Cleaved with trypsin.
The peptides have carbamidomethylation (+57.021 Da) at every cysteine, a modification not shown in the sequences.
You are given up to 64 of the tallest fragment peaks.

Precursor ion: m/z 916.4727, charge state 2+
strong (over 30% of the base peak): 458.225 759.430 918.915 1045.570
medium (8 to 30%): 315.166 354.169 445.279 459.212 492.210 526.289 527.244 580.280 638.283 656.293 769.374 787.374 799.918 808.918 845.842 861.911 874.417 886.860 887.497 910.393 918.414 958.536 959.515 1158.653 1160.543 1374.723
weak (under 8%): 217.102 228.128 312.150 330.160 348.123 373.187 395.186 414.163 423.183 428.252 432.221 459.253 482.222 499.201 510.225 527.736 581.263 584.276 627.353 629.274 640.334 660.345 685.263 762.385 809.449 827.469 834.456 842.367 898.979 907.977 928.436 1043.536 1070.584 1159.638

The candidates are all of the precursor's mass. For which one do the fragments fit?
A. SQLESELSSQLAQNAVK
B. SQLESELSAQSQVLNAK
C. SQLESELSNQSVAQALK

SQLESELSAQSQVLNAK, listed as B.

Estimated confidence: secure
Fragment annotation:
b3-17 312.150
y3-17 315.166
y4-17 428.252
y4 445.279
b4 458.225
internal LESE 459.212
b5-18 527.244
b6-18 656.293
y7 759.430
b7-18 769.374
b7 787.374
y15-18(2+) 799.918
y15(2+) 808.918
b8 874.417
y8 887.497
precursor-17(2+) 907.977
b9-17 928.436
y9 958.536
y10 1045.570
y11 1158.653
b11 1160.543
y13 1374.723